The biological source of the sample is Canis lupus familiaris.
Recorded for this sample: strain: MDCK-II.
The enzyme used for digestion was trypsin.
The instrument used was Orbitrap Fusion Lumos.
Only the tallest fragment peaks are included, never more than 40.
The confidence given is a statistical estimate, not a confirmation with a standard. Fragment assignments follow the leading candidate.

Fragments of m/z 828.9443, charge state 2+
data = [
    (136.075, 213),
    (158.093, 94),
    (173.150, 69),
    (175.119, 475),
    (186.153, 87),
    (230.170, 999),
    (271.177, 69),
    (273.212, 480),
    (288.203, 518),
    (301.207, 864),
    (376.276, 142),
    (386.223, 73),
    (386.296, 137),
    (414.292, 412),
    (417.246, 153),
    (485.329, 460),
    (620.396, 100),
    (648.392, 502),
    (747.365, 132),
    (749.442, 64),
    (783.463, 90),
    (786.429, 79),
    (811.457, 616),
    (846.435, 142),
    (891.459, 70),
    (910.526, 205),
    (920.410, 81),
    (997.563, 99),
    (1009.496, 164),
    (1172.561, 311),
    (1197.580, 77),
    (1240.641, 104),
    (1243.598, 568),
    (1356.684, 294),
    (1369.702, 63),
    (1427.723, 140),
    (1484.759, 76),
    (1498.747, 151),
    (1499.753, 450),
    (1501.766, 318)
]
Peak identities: 230.170 whole tag; 301.207 b1; 811.457 b5; 1243.598 y10; 288.203 y2; 648.392 b4; 273.212 a1; 175.119 y1; 485.329 b3; 414.292 b2; 1172.561 y9; 1356.684 y11; 136.075 Imm-Y; 910.526 b6; 1009.496 y8; 417.246 y3; 846.435 y7; 386.296 a2; 747.365 y6; 1240.641 b9; 620.396 a4; 997.563 b7; 158.093 y1-17; 783.463 a5; 271.177 y2-17
Suggested sequence: (tmt)-AIAYYVSNEELR [confident]
PTMs: a TMT 6/10/11-plex tag on the N-terminus; Calculated mass: 1655.8722 Da; Share of listed intensity explained: 81%; Backbone bonds with an ion: 10 of 11; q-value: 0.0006; Peptide ends: one end was not made by the enzyme; Residues the ladder does not order: N8-E9